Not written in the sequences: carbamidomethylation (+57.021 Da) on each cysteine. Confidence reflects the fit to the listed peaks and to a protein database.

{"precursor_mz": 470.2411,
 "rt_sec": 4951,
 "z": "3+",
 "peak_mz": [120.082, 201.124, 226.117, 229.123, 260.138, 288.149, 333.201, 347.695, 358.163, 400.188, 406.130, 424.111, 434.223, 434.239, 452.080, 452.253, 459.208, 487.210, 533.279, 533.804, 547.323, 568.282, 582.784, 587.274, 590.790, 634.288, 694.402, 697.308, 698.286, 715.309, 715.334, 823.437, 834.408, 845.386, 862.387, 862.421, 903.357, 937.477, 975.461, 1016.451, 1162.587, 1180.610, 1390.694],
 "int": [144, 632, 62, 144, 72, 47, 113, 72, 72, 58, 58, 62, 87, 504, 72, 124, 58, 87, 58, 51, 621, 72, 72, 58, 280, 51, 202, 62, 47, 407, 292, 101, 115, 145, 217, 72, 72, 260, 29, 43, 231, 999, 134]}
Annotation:
m/z 434.239: y3+
m/z 547.323: y4+
m/z 694.402: y5+
m/z 347.695: y5++
m/z 823.437: y6+
m/z 937.477: y7+
m/z 1180.610: y9+
m/z 715.334: b6+
m/z 358.163: b6++
m/z 862.387: b7+
m/z 975.461: b8+
m/z 1162.587: y9-H2O+
m/z 568.282: b5-H2O+
m/z 697.308: b6-H2O+
m/z 698.286: b6-NH3+
m/z 201.124: a2+
m/z 120.082: immonium F
Top hit: DIDKNEFITWK (99%)
Chemical formula: C65H97N15O20 | Calculated mass: 1407.7034 Da | Error: -1.4 ppm | Explained intensity: 64% | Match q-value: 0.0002 | Source protein: Rho GDP dissociation inhibitor (D915_009732, A0A2H1BV14) | Species: Fasciola hepatica | Observed mass: 1407.701 Da | Order taken from the database: D1-I2, D3-K4, T9-K11

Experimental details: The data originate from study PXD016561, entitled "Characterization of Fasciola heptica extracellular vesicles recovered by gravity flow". This sample is of Fasciola hepatica origin. Sample details: material: extracellular vesicles from excretory-secretory products; time: adult stage, 5 h culture; extract: gravity flow dialysis isolation. Enzymatic digestion was performed using trypsin.